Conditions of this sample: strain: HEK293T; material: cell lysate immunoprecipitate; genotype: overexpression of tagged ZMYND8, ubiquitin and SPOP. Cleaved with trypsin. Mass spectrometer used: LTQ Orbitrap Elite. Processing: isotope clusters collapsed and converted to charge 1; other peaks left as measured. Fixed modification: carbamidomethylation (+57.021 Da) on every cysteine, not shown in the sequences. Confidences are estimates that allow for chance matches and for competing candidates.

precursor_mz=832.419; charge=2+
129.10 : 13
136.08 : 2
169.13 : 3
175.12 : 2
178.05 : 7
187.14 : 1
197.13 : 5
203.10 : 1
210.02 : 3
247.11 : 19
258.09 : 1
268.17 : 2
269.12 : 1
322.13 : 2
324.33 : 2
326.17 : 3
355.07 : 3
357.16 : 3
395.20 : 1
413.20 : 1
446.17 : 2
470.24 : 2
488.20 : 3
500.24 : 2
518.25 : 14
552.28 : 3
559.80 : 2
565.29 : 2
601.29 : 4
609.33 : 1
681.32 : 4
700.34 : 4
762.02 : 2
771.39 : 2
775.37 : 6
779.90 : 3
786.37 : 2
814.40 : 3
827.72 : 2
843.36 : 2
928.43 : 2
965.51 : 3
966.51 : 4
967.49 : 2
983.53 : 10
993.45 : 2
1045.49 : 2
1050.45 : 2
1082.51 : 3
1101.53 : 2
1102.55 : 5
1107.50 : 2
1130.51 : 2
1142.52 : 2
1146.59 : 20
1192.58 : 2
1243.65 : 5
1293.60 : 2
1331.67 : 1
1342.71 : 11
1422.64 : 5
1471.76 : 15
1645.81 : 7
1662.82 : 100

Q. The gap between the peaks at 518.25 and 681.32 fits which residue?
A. A gap of 163.07 fits tyrosine (Y), residue mass 163.06.

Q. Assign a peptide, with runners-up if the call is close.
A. KIETFLNHYPVESS - 0.99

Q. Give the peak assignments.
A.
136.08: immonium Y
322.13: y3
326.17: internal PVE
413.20: internal PVES
500.24: y5-H2O
518.25: y5
565.29: b9-NH3++
681.32: y6
771.39: b13-NH3++
779.90: b13++
965.51: b8-H2O
966.51: b8-NH3
983.53: b8
1045.49: y9
1146.59: b9
1192.58: y10
1243.65: b10
1293.60: y11
1342.71: b11
1422.64: y12
1471.76: b12

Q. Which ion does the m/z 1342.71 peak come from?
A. The peak at m/z 1342.71 belongs to b11, i.e. the first 11 residues (KIETFLNHYPV), charge 1+.